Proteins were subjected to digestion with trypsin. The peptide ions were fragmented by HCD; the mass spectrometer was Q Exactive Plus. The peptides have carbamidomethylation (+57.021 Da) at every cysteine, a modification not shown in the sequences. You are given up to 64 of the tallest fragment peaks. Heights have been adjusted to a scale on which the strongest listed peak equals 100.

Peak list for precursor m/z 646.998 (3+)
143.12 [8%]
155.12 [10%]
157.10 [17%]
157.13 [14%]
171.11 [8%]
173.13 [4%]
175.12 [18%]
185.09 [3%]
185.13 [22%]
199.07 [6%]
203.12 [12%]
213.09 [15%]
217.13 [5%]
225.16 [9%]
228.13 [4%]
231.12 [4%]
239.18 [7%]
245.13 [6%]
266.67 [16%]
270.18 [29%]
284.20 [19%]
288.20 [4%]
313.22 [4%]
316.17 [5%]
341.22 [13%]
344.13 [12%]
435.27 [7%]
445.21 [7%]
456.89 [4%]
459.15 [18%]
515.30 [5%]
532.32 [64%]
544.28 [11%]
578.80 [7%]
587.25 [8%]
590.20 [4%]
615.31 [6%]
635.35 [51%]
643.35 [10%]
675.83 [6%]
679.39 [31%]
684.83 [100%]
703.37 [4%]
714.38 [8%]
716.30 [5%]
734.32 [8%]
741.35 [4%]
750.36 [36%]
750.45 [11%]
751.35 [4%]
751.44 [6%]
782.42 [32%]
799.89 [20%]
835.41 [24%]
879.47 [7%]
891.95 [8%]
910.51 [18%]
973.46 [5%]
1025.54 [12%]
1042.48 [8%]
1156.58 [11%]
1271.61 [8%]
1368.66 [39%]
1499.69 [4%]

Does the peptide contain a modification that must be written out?
No, none to report.

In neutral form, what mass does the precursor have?
Taking the proton mass 1.00728 off the m/z and then multiplying by 3 gives 1937.972 Da.

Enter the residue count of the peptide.
Residue count: 17.

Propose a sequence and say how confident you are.
  GVLAVMPDMDKFPYTVR (0.99)

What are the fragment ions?
143.12 (internal-AV-CO) | 157.10 (b2) | 157.13 (internal-LA-CO) | 171.11 (internal-AV) | 175.12 (y1) | 185.09 (internal-PD-CO) | 185.13 (internal-LA) | 203.12 (internal-VM-CO) | 213.09 (internal-PD) | 217.13 (internal-FP-CO) | 231.12 (internal-VM) | 245.13 (internal-FP) | 270.18 (b3) | 284.20 (internal-VLA) | 313.22 (a4) | 341.22 (b4) | 344.13 (internal-MPD) | 459.15 (internal-PDMD) | 578.80 (y9++) | 587.25 (internal-PDMDK) | 635.35 (y5) | 675.83 (y11-H2O++) | 684.83 (y11++) | 734.32 (internal-PDMDKF) | 741.35 (y12-H2O++) | 750.36 (y12++) | 782.42 (y6) | 799.89 (y13++) | 835.41 (y14++) | 891.95 (y15++) | 910.51 (y7) | 1025.54 (y8) | 1156.58 (y9) | 1271.61 (y10) | 1368.66 (y11)

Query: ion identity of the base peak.
m/z 684.83 = y11++; the last 11 residues (PDMDKFPYTVR), charge 2+.

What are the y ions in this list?
y1, y5, y6, y7, y8, y9, y10, y11, y12, y13, y14 and y15.

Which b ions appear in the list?
b2, b3 and b4.